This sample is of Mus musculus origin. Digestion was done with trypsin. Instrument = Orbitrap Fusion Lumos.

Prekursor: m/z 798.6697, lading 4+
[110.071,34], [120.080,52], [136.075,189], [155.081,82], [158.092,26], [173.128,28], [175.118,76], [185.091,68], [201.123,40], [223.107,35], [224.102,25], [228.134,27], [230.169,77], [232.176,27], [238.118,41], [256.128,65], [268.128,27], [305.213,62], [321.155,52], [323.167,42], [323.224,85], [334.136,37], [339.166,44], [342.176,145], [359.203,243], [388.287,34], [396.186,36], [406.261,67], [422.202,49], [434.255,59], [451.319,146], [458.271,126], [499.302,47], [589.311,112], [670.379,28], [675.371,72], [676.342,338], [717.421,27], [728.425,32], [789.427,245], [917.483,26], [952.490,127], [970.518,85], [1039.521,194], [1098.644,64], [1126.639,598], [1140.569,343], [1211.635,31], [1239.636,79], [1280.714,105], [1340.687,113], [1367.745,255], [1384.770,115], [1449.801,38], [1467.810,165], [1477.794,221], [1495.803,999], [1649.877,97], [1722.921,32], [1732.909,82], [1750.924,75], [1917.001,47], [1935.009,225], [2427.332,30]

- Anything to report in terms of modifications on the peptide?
  Yes. To report: a TMTpro tag on the N-terminus and a TMTpro tag on K3.

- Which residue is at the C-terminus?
  That is arginine (R).

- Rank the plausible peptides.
  [+304.2071]-EMK[+304.2071]EPGSQPGTTTVTSYLSMVPSR
ID confidence: 99%

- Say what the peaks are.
  175.118	y1
359.203	y3
458.271	y4
589.311	y5
676.342	y6
789.427	y7
952.490	y8
1039.521	y9
1140.569	y10
1239.636	y11
1340.687	y12
434.255	b1
499.302	b3^2
1126.639	b4
1280.714	b6
1367.745	b7
1495.803	b8
1649.877	b10
1750.924	b11
158.092	y1-NH3
342.176	y3-NH3
675.371	b7-H2O^2
1477.794	b8-H2O
1732.909	b11-H2O
917.483	b12-H2O^2
1935.009	b13-H2O
406.261	a1
1098.644	a4
1467.810	a8
1722.921	a11
155.081	int PG
173.128	int TV-CO
185.091	int PS
201.123	int TV
238.118	int PGT-H2O
256.128	int PGT
136.075	imm(Y)
305.213	cleaved tag

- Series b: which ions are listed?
  b1, b3, b4, b6, b7, b8, b10 and b11.

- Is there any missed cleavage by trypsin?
  After K3; 1 in total.